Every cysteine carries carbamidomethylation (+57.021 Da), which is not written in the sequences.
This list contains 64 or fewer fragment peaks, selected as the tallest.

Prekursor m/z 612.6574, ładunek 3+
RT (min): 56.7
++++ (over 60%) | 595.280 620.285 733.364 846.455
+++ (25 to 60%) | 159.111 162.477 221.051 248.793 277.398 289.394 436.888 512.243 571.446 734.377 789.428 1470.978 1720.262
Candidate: VAVLNYQMALLESDAAK, about even
Observed mass: 1834.950 Da
Annotation:
620.285	y6
733.364	y7 +L
846.455	y8 +L

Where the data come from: Peptides were produced with trypsin as the protease. Tandem mass spectra were obtained on Orbitrap Fusion Lumos by means of HCD fragmentation.